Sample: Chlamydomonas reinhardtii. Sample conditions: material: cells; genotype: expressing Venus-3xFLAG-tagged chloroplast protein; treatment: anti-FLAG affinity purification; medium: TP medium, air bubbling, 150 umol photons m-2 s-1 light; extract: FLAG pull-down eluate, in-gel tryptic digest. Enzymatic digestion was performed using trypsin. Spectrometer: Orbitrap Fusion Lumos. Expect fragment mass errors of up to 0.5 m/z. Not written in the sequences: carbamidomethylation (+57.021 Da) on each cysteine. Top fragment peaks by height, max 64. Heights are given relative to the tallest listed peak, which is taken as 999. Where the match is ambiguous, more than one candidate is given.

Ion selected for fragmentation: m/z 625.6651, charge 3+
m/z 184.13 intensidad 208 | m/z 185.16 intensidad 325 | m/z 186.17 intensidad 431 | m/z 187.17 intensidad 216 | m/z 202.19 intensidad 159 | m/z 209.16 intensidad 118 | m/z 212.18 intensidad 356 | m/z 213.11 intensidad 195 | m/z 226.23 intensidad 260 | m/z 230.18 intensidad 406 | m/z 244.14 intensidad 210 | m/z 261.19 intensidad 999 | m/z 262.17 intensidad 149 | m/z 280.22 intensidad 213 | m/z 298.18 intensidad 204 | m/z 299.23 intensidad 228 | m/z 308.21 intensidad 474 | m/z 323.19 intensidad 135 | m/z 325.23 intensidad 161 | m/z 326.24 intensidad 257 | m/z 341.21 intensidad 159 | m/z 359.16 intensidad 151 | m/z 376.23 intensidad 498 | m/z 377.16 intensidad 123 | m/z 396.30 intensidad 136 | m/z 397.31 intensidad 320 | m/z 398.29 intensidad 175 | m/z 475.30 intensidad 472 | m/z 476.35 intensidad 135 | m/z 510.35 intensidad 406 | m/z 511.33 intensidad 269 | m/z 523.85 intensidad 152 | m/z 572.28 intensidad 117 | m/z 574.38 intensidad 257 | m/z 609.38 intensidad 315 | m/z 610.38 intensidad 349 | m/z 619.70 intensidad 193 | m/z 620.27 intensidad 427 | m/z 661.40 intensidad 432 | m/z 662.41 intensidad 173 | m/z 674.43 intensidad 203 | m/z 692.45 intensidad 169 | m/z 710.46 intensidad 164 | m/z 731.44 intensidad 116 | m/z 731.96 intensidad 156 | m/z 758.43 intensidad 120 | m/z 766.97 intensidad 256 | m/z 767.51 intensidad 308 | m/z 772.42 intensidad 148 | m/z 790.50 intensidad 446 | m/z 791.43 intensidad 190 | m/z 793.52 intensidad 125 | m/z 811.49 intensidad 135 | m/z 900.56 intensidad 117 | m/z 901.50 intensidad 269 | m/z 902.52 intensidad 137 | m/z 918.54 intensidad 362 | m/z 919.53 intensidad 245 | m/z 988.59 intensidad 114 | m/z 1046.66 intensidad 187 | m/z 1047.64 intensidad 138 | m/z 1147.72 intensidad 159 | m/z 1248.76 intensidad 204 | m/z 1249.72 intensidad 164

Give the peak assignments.
261.19	y2 +NK
376.23	y3 +D
475.30	y4 +V
574.38	y5 +V
661.40	y6 +S
790.50	y7 +E
918.54	y8 +Q
1046.66	y9 +K
523.85	y9++
1147.72	y10 +T
1248.76	y11 +T
674.43	y12++ +V
731.44	y13++ +N
766.97	y14++ +A
230.18	b2 +QT
244.14	y2-NH3
772.42	y7-H2O
901.50	y8-NH3
212.18	b2-H2O
325.23	b3-H2O
326.24	b3-NH3
396.30	b4-H2O
510.35	b5-H2O
609.38	b6-H2O
610.38	b6-NH3
710.46	b7-H2O
811.49	b8-H2O
202.19	a2
619.70	p-H2O+++
377.16	y3 isotope
476.35	y4 isotope
662.41	y6 isotope
791.43	y7 isotope
902.52	y8-NH3 isotope
919.53	y8 isotope
1047.64	y9 isotope
1249.72	y11 isotope

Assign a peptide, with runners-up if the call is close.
{"QTIANVTTKQESVVDNK": "99%"}

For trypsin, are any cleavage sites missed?
1 skipped, after K9.

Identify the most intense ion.
The peak at m/z 261.19 is assigned to y2, which represents the last 2 residues (NK), charge 1+.

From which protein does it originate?
Small ribosomal subunit protein uS3c (rps3, A0A218N8I0), residues 417 to 433.

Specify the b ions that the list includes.
b2.